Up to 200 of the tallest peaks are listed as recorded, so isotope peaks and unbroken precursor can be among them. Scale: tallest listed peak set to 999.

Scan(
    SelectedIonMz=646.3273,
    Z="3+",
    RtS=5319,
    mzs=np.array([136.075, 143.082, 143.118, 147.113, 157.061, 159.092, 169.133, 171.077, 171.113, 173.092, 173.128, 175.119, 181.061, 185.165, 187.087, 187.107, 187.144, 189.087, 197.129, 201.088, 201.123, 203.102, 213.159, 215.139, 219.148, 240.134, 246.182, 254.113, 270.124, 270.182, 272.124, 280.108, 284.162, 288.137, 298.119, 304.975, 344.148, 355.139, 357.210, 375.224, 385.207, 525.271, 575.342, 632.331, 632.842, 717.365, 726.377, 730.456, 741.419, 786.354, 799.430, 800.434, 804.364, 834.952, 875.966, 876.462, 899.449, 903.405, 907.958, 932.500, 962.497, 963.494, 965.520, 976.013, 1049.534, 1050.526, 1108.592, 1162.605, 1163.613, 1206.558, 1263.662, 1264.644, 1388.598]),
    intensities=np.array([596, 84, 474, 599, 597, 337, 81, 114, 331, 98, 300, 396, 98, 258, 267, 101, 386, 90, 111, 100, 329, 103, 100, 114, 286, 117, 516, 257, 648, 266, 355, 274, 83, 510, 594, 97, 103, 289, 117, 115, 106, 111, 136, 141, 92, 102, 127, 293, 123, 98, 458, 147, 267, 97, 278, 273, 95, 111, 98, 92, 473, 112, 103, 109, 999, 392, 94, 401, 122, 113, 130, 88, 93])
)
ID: EWGLSTTLSYSHTVEVK
Estimated confidence: almost certain, 99%
Mods: none | Chemical formula: C87H133N21O29 | Theoretical neutral mass: 1935.9578 Da | Precursor error: +1.2 ppm | Share of listed intensity explained: 55% | Observed mass: 1935.960 Da | Order taken from the database: E1-L4, S5-T6, S11-H12, T13-V14
Peaks accounted for: 136.075: imm Y | 143.118: internal GL-CO | 147.113: y1 | 159.092: imm W | 171.077: internal ST-H2O | 171.113: internal GL | 173.128: internal LS-CO | 187.144: internal TL-CO | 189.087: internal ST | 197.129: internal TL-H2O | 201.123: internal LS | 203.102: internal TT | 215.139: internal TL | 246.182: y2 | 288.137: a2 | 298.119: b2-H2O | 355.139: b3-H2O | 357.210: y3-H2O | 375.224: y3 | 525.271: y9^2+ | 575.342: y5 | 632.331: y11^2+ | 717.365: y13-H2O^2+ | 726.377: y13^2+ | 799.430: y7 | 800.434: y7 13C | 962.497: y8 | 963.494: y8 13C | 1049.534: y9 | 1162.605: y10 | 1163.613: y10 13C | 1263.662: y11

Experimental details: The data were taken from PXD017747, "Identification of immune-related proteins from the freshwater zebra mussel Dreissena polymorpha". Sample origin: Dreissena polymorpha. Proteins were subjected to digestion with trypsin. The data come from Q Exactive HF.